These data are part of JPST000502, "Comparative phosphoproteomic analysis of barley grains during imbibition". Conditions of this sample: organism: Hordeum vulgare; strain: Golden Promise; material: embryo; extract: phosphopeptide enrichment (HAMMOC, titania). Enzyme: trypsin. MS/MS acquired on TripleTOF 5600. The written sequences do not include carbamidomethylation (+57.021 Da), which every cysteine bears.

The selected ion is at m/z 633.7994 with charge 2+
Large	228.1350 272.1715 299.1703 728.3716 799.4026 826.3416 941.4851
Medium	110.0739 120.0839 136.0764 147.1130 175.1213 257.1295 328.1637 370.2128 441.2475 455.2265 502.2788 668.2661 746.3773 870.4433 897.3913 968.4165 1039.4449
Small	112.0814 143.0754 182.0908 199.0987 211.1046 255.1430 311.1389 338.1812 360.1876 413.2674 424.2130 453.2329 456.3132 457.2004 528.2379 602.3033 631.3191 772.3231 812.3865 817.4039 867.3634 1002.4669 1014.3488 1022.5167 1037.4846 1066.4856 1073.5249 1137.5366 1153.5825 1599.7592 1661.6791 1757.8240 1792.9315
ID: LNAAAPEFT(ph)PR (99%)
PTMs: phosphorylation on T9
Formula: C53H84N15O19P
Explained intensity: 65%
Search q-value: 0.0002
Order not shown by the fragments: L1-N2, P6-T9
Peak labels: y1 (175.1213), y2 (272.1715), y6 (826.3416), y7 (897.3913), y8 (968.4165), y9 (1039.4449), b2 (228.1350), b3 (299.1703), b4 (370.2128), b5 (441.2475), y2-NH3 (255.1430), y4-H3PO4 (502.2788), y5-H3PO4 (631.3191), y6-H3PO4 (728.3716), y7-H3PO4 (799.4026), y8-H3PO4 (870.4433), y9-H3PO4 (941.4851), b2-NH3 (211.1046), b5-NH3 (424.2130), int NAAA (328.1637)